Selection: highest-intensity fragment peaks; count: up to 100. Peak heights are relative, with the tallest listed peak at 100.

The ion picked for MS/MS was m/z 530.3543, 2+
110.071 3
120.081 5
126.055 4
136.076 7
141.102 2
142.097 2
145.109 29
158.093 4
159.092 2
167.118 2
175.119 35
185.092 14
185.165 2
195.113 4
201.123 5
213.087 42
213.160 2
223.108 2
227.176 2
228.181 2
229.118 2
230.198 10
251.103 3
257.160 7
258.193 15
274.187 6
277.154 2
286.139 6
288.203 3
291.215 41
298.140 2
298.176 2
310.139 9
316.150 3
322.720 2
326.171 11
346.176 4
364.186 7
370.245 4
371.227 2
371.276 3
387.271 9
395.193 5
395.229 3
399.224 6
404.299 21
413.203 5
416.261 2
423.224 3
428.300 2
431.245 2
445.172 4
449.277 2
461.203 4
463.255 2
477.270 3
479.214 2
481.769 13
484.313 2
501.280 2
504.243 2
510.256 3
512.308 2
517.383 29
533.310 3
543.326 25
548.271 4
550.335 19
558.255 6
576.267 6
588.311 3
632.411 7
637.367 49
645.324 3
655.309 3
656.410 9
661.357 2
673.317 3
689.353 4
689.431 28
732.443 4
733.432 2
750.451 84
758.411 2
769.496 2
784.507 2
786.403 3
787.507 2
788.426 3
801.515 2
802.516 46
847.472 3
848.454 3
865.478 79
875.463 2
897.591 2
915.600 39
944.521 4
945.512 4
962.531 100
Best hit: [iTRAQ4plex]-ILGDLLK[iTRAQ4plex]
Certainty: 0.98
Precursor error: -0.3 ppm
Bond coverage: 6 of 6
Observed mass: 1058.694 Da
Order not shown by the fragments: none
Matched peaks:
802.516,y6
291.215,y1
145.109,cleaved tag
517.383,y3
689.431,y5
543.326,b4
404.299,y2
258.193,b1
230.198,a1
656.410,b5
387.271,y2-NH3
632.411,y4
286.139,LGD internal
274.187,y1-NH3
399.224,LGDL internal
371.276,b2
769.496,b6
784.507,y6-H2O
428.300,b3

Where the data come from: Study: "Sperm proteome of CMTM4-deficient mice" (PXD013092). Sample organism: Mus musculus. Conditions of this sample: material: sperm; itraq mix: Cmtm4 knockout and wild type. Proteins were digested with trypsin. The instrument was Q Exactive.